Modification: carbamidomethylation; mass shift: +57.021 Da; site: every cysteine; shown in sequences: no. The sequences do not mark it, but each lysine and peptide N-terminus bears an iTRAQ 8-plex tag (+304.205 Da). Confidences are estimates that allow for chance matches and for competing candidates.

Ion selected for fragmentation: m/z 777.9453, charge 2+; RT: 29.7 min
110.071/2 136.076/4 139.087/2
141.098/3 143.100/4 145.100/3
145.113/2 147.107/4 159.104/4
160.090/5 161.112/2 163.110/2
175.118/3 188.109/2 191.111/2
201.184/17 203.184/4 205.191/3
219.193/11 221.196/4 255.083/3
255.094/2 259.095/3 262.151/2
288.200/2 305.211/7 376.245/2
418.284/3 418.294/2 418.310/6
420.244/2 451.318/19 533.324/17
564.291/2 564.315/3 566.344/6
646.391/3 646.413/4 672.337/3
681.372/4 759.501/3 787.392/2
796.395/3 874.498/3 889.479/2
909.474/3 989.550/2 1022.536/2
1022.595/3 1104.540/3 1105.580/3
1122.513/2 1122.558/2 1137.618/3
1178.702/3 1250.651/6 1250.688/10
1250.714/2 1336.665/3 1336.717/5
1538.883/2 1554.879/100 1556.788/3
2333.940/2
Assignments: 451.318 y1, 566.344 y2, 681.372 y3, 796.395 y4, 909.474 y5, 418.294 b1, 533.324 b2, 646.413 b3, 759.501 b4, 989.550 b6, 1554.879 precursor, 305.211 cleaved tag
Possible identities:
1) LDLLDDDK - firm, 99%
Mods: only the fixed ones | Elemental formula: C54[13C]14H115N15[15N]2O23 | Calculated monoisotopic mass: 1553.8762 Da | Mass error: -0.1 ppm | Organism: Arachis hypogaea | Order not fixed by the main ion series: none

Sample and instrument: Sample source (organism): Arachis hypogaea. Experimental condition: run type: fraction series; material: shell; extract: high-pH reversed-phase peptide fraction; itraq channels: mixed treatment conditions. Digestion protease: trypsin. Acquisition was done on TripleTOF 5600.